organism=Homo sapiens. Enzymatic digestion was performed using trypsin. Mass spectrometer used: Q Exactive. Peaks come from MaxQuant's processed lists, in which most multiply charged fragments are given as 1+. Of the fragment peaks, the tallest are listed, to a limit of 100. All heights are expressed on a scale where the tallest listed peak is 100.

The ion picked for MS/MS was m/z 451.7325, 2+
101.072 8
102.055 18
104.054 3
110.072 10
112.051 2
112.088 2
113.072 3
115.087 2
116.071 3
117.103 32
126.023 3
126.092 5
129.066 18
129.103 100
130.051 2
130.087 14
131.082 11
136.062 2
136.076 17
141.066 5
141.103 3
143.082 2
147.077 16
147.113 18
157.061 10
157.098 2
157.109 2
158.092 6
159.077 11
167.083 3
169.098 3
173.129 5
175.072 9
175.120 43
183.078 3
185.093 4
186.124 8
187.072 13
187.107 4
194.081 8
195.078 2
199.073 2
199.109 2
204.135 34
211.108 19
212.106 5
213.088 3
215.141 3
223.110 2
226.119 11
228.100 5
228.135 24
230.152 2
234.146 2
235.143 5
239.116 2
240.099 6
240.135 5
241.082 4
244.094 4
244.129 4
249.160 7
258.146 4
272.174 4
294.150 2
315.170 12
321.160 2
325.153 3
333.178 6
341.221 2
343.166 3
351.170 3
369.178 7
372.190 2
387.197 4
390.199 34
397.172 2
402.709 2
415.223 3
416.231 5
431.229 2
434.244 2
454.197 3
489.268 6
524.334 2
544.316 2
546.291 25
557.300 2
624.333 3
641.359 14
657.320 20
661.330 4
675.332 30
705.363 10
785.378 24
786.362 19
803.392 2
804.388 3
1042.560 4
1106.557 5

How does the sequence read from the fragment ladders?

The precursor at m/z 451.7325 with charge 2+ has a neutral mass of 901.450 Da.

The y ladder begins at 19.018 (water plus a proton) and is read from the C-terminus:
y1 147.113: +128.095 = K
y2 204.135: +57.022 = G
y3 333.178: +129.043 = E
y4 390.199: +57.021 = G
y5 489.268: +99.069 = V
y6 546.291: +57.023 = G
y7 675.332: +129.041 = E
y8 803.392: +128.060 = Q
Spacing between the final y ion and MH+: 99.07 = V

The peptide VQEGVGEGK is the match, with a theoretical mass of 901.451 Da.

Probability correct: 99%
Fragment matches: 101.07 = Q immonium, 102.06 = E immonium, 129.10 = y1-H2O, 130.09 = y1-NH3, 147.11 = y1, 186.12 = y2-H2O, 187.11 = y2-NH3, 204.14 = y2, 211.11 = b2-NH3, 228.14 = b2, 244.09 = internal GEG, 315.17 = y3-H2O, 333.18 = y3, 372.19 = y4-H2O, 390.20 = y4, 397.17 = b4-NH3, 489.27 = y5, 546.29 = y6, 657.32 = y7-H2O, 675.33 = y7, 785.38 = y8-H2O, 786.36 = y8-NH3, 803.39 = y8